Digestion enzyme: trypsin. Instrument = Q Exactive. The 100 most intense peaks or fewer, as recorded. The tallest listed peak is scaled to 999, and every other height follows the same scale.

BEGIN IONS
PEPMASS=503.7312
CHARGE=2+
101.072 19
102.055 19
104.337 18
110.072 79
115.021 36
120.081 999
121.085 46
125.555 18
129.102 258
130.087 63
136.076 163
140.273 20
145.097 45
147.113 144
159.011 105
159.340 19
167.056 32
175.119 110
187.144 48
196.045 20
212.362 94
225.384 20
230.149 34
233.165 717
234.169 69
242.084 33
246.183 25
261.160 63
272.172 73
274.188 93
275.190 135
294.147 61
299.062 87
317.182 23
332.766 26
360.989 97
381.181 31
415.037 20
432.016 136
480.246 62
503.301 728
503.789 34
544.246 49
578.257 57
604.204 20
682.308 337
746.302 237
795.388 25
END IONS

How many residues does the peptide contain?
The peptide is 8 residues long.

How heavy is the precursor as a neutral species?
1005.448 Da, where the mass equals 2 times (m/z − 1.00728).

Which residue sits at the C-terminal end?
Residue: lysine (K).

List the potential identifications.
FISDYSM[Oxidation]K [secure]

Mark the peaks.
147.113,y1
294.147,y2
381.181,y3
544.246,y4
746.302,y6
261.160,b2
129.102,y1-H2O
130.087,y1-NH3
230.149,y2-CH4SO
317.182,y3-CH4SO
480.246,y4-CH4SO
682.308,y6-CH4SO
795.388,y7-CH4SO
233.165,a2
120.081,immonium F
136.076,immonium Y
121.085,immonium F M+1
234.169,a2 M+1

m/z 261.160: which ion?
At m/z 261.160: b2, corresponding to the first 2 residues (FI), charge 1+.

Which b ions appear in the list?
b2.

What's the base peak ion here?
What appears at m/z 120.081 is immonium F, namely the immonium ion of phenylalanine.